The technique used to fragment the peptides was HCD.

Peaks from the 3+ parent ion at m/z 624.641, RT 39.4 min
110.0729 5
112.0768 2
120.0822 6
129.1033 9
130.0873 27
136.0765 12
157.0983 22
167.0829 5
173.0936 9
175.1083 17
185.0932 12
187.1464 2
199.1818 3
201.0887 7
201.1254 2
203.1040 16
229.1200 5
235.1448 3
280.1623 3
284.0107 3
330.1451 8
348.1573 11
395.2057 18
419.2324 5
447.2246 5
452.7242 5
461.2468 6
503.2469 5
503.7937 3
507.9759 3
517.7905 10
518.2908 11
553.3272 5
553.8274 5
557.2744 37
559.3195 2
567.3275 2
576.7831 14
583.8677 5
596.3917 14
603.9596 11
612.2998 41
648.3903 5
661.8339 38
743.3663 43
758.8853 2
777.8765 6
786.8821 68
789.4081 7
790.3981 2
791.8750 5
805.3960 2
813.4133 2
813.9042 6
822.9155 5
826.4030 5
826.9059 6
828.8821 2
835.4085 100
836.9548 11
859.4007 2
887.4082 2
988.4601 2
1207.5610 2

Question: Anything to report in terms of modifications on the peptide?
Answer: No, none to report.

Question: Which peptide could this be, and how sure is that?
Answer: TTPSYVAFTDTERLVGD (confident, 99%)

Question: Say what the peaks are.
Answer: 835.4085 (y15 2+), 786.8821 (y14 2+), 743.3663 (y13 2+), 612.2998 (y11 2+), 661.8339 (y12 2+), 557.2744 (y15 3+), 157.0983 (internal VG), 395.2057 (y7 2+), 175.1083 (a2), 203.1040 (b2), 576.7831 (y10 2+), 136.0765 (imm. Y), 185.0932 (b2-H2O), 348.1573 (internal PSY), 129.1033 (internal VG-CO), 330.1451 (internal PSY-H2O), 789.4081 (y7), 826.9059 (y15-NH3 2+), 777.8765 (y14-H2O 2+), 120.0822 (imm. F), 826.4030 (y15-H2O 2+), 419.2324 (internal VAFT), 503.2469 (y9 2+), 447.2246 (internal PSYV), 452.7242 (y8 2+), 280.1623 (y5 2+), 988.4601 (y9-NH3), 559.3195 (y5), 887.4082 (y8-NH3)